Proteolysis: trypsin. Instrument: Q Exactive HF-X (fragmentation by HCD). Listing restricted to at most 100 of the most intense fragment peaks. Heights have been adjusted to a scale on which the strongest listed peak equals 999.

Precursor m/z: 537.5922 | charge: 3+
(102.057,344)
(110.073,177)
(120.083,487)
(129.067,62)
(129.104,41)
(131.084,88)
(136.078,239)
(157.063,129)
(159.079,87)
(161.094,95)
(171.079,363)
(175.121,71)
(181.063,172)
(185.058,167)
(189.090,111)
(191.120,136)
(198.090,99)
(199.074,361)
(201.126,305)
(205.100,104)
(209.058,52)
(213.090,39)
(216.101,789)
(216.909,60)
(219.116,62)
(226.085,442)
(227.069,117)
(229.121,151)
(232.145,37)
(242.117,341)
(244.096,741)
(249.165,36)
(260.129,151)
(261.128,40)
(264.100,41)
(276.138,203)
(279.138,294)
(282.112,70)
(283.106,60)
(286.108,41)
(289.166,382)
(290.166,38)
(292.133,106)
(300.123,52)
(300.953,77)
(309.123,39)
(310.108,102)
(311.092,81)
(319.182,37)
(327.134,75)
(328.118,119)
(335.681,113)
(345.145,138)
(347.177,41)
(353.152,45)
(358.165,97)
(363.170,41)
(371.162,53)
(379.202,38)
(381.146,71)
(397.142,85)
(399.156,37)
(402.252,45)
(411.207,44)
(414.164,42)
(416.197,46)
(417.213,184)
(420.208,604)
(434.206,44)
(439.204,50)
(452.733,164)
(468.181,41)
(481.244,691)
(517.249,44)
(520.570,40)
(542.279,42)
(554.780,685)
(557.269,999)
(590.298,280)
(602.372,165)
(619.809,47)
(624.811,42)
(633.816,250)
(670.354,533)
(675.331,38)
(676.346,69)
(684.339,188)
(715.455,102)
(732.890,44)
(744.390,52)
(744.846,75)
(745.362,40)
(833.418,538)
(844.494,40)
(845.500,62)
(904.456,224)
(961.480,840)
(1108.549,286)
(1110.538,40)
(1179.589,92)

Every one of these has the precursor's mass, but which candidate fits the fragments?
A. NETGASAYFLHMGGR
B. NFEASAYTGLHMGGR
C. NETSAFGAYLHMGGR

NETSAFGAYLHMGGR, option C. The counts of b and y ions that match are 12 for A, 8 for B and 22 for C.

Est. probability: 0.99
Peak annotations: 102.06 imm. E, 110.07 imm. H, 120.08 imm. F, 129.07 GA internal, 131.08 SA-CO internal, 136.08 imm. Y, 159.08 SA internal, 161.09 TS-CO internal, 171.08 TS-H2O internal, 175.12 y1, 189.09 TS internal, 191.12 AF-CO internal, 205.10 FG internal, 216.10 a2, 219.12 AF internal, 226.09 b2-H2O, 227.07 b2-NH3, 232.15 y2, 242.12 TSA-H2O internal, 244.10 b2, 260.13 TSA internal, 276.14 AFG internal, 279.14 y5(2+), 289.17 y3, 292.13 GAY internal, 327.13 b3-H2O, 328.12 b3-NH3, 335.68 y6(2+), 345.15 b3, 347.18 AFGA internal, 363.17 SAFG internal, 414.16 b4-H2O, 417.21 y7(2+), 420.21 y4, 439.20 FGAY internal, 452.73 y8(2+), 481.24 y9(2+), 554.78 y10(2+), 557.27 y5, 590.30 y11(2+), 624.81 y12-H2O(2+), 633.82 y12(2+), 670.35 y6, 675.33 y13-H2O(2+), 684.34 y13(2+), 833.42 y7, 904.46 y8, 961.48 y9, 1108.55 y10, 1179.59 y11
Looks chimeric with: DLEITVINR, 2+, precursor 536.81. Ions: 229.12 b2, 358.17 b3, 402.25 y3, 602.37 y5, 715.46 y6, 844.49 y7